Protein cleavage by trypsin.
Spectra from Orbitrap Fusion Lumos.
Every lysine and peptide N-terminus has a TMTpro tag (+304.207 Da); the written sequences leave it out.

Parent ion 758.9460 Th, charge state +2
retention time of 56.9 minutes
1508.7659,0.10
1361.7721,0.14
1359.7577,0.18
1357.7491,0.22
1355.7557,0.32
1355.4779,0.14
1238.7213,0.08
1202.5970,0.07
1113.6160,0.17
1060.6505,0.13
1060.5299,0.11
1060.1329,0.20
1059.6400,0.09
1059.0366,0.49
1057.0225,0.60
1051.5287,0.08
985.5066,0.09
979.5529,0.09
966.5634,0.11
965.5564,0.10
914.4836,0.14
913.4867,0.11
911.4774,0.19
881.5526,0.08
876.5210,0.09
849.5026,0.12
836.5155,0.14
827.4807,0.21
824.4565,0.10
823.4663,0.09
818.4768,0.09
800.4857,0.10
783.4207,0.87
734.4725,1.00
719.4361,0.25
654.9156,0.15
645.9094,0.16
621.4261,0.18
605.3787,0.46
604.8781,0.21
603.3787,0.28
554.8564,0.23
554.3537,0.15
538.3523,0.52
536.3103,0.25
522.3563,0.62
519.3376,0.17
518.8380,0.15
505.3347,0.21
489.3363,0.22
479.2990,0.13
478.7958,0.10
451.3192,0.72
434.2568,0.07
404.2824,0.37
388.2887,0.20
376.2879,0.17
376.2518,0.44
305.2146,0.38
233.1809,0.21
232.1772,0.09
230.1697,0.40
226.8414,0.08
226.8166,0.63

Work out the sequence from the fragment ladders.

The precursor ion (m/z 758.9460, charge 2+) has a neutral mass of 1515.877 Da.

We read the y series from the C-terminus, starting from water plus a proton (19.018):
y1 451.3192: +432.3014 = K(+304.21)
y2 538.3523: +87.0331 = S
y4 734.4725: +196.1202 = tentatively P + V, order unknown
y5 849.5026: +115.0301 = D
y7 1113.6160: +264.1134 = tentatively T + Y, order unknown
MH+ - last y ion: 403.27 = V with the terminal +304.21

b series read N-terminus first; origin at a proton (1.007):
b1 404.2824: +403.2751 = V with the terminal +304.21
b2 505.3347: +101.0523 = T
b4 783.4207: +278.0860 = tentatively D + Y, or M + M(+15.99), order unknown
b6 979.5529: +196.1322 = tentatively P + V, order unknown
Delta mass, final b ion to full peptide (MH+ minus water): 519.32 = tentatively K(+304.21) + S, order unknown

Across the two ladders, b 505.3347 to the complement of y 849.5026: 163.05 = Y

That gives VTYD[196.1322]SK; these steps do not settle the rest.

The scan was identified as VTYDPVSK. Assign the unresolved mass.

The gap of 196.1322 is PV, calculated 196.121.
Its calculated mass is 1515.879 Da, and the precursor gives 1515.877.

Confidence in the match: near certain, 99%
Fragment assignments: 305.21 [cleaved tag], 376.29 [a1], 404.28 [b1], 451.32 [y1], 505.33 [b2], 538.35 [y2], 734.47 [y4], 783.42 [b4], 849.50 [y5], 979.55 [b6], 1113.62 [y7]
Likely co-fragmented peptide: AINYGYTDDRVYSK (3+), giving 489.34 [b2], 603.38 [b3], 800.49 [y4], 823.47 [b5], 1202.60 [b8]